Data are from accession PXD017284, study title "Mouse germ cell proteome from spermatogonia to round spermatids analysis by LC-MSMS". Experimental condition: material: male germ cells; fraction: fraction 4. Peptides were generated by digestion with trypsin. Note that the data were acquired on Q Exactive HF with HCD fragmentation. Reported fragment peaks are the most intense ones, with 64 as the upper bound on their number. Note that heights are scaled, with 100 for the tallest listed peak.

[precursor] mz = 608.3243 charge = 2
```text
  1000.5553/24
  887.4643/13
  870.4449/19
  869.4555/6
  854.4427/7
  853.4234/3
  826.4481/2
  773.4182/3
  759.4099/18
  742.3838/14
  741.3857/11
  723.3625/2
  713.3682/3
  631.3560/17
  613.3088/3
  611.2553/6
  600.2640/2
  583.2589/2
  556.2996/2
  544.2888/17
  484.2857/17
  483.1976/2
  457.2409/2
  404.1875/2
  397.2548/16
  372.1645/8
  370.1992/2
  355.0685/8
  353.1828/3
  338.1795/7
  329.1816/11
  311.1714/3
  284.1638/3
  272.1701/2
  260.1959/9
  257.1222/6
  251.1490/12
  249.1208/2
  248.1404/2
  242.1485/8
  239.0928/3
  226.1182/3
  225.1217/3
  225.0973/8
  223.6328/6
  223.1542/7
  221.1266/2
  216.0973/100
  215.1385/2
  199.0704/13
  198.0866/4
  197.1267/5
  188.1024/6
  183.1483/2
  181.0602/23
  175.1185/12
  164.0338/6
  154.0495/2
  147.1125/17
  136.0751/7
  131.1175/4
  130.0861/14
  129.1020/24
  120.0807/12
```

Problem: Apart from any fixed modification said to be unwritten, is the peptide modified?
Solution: None.

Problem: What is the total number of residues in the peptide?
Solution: It contains 10 residues.

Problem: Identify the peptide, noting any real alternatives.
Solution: SQLQQFSHIK (confident, 99%)

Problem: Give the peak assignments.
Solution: 147.1125 y1, 260.1959 y2, 397.2548 y3, 484.2857 y4, 631.3560 y5, 759.4099 y6, 887.4643 y7, 1000.5553 y8, 216.0973 b2, 329.1816 b3, 457.2409 b4, 129.1020 y1-H2O, 130.0861 y1-NH3, 742.3838 y6-NH3, 869.4555 y7-H2O, 870.4449 y7-NH3, 556.2996 y9-NH3(2+), 198.0866 b2-H2O, 199.0704 b2-NH3, 311.1714 b3-H2O, 188.1024 a2, 223.1542 internal HI-CO, 225.0973 internal SH, 242.1485 internal QL, 251.1490 internal HI, 257.1222 internal QQ, 338.1795 internal SHI, 372.1645 internal FSH, 120.0807 immonium F

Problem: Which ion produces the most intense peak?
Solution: m/z 216.0973 is b2: the first 2 residues (SQ), charge 1+.

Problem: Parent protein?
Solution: Zinc finger CCCH domain-containing protein 4 (Zc3h4, Q6ZPZ3), residues 961 to 970.

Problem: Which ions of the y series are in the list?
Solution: y1, y2, y3, y4, y5, y6, y7 and y8.